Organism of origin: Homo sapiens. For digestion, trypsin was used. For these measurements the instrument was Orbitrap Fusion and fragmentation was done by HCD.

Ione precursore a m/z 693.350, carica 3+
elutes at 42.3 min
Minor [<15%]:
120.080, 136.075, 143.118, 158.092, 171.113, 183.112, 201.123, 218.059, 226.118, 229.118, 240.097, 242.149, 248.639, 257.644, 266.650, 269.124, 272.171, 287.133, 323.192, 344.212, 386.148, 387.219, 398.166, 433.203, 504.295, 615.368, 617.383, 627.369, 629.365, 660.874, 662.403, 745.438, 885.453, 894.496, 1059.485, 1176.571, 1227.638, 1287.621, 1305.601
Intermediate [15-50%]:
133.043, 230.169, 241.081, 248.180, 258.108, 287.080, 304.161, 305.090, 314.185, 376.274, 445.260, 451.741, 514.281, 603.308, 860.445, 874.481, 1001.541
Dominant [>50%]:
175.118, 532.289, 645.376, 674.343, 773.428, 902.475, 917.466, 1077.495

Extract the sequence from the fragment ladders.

Neutral mass 2077.028 Da (precursor m/z 693.350, 3+).

y ladder from the C-terminus, baseline water + proton = 19.018:
y1 175.118: +156.100 = R
y2 304.161: +129.043 = E
y3 433.203: +129.042 = E
y5 603.308: +170.105 = maybe A + V, or G + L/I; order not shown
y6 674.343: +71.035 = A
y8 860.445: +186.102 = maybe S + V; order not shown
y9 917.466: +57.021 = G
y10 1077.495: +160.029 = C(+57.02)
y11 1176.571: +99.076 = V
y12 1305.601: +129.030 = E
From: last y ion; to: whole peptide (MH+); difference: 772.43 = an open gap

b ions, from the N-terminus, starting at a proton (1.007):
b1 344.212: +343.205 = N with the terminal +229.16
b2 445.260: +101.048 = T
b3 532.289: +87.029 = S
b4 645.376: +113.087 = L/I
b5 773.428: +128.052 = Q
b6 902.475: +129.047 = E
b7 1001.541: +99.066 = V

Together the steps give [TMT6plex]-NTSLQEVC[Carbamidomethyl]G(186.102 Da)A(170.105 Da)EER, with each open stretch written as its mass. I and L are not distinguished.

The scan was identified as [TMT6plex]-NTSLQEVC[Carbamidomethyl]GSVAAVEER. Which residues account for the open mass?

186.102 = SV (calculated 186.100)
170.105 = AV (calculated 170.106)
Its calculated mass is 2077.031 Da, and the precursor gives 2077.028.

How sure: 99%
Assignments: 133.043 imm. C(cam) | 143.118 int(VA-CO) | 158.092 y1-NH3 | 171.113 int(VA) | 175.118 y1 | 183.112 int(SL-H2O) | 201.123 int(SL) | 218.059 int(C[Carbamidomethyl]G) | 229.118 int(EV) | 230.169 intact tag | 240.097 int(QE-H2O) | 242.149 int(LQ) | 258.108 int(QE) | 287.080 int(C[Carbamidomethyl]GS-H2O) | 287.133 y2-NH3 | 304.161 y2 | 305.090 int(C[Carbamidomethyl]GS) | 344.212 b1 | 433.203 y3 | 445.260 b2 | 504.295 a3 | 514.281 b3-H2O | 532.289 b3 | 603.308 y5 | 617.383 a4 | 627.369 b4-H2O | 645.376 b4 | 674.343 y6 | 745.438 a5 | 773.428 b5 | 860.445 y8 | 874.481 a6 | 885.453 b6-NH3 | 902.475 b6 | 917.466 y9 | 1001.541 b7 | 1059.485 y10-H2O | 1077.495 y10 | 1176.571 y11 | 1287.621 b10-H2O | 1305.601 y12